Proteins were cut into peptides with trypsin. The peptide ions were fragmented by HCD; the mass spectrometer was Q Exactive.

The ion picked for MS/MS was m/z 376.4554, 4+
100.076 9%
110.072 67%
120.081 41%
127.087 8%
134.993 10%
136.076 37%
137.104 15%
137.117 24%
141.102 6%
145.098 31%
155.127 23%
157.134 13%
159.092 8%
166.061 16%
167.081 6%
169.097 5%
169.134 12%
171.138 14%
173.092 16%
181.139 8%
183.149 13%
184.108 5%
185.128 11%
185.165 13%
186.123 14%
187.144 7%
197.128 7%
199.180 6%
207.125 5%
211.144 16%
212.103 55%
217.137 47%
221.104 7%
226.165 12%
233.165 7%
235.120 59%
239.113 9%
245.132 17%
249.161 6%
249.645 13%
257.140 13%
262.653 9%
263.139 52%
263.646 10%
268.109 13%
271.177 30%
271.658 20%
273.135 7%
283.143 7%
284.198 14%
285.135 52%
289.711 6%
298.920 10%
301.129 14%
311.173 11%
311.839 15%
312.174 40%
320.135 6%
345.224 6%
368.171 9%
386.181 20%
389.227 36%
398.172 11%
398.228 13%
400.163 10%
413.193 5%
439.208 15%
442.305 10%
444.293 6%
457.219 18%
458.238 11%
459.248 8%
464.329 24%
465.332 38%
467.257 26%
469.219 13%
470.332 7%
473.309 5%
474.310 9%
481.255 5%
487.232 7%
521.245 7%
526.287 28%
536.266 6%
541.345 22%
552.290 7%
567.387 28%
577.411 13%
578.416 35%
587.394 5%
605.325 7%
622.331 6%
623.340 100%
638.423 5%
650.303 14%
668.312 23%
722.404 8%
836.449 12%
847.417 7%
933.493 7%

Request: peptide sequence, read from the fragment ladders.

Precursor m/z = 376.4554, charge = 4+, neutral mass = 1501.792 Da.

y ladder from the C-terminus, baseline water + proton = 19.018:
y1 155.127: +136.109 = K(+8.01)
y2 226.165: +71.038 = A
y3 389.227: +163.062 = Y
y4 526.287: +137.060 = H
y5 623.340: +97.053 = P
y6 722.404: +99.064 = V
y7 836.449: +114.045 = N
y8 933.493: +97.044 = P
Gap between the last y ion and the whole peptide (MH+): 569.31 = a gap, not read here

The steps fix {569.31}PNVPHYAK[Label:13C(6)15N(2)], where a mass stands for residues that they leave open.

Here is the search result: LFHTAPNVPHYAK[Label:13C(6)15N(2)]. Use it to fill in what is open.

The gap of 569.31 is LFHTA, calculated 569.296.
Whole peptide: calculated 1501.792 Da, measured 1501.792.

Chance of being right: 0.99
Fragment ions:
y5 623.340
imm(H) 110.072
imm(F) 120.081
y5^2+ 312.174
imm(Y) 136.076
y3 389.227
y4 526.287
y8^2+ 467.257
y1-H2O 137.117
y1 155.127
int(FHT) 386.181
int(FHTA) 457.219
y8^3+ 311.839
int(PHYA) 469.219
y2 226.165
y7 836.449
int(PNV) 311.173
y4^2+ 263.646
int(FHT-H2O) 368.171
y6 722.404
b5-H2O 552.290
y8 933.493
a2 233.165
b4-H2O 481.255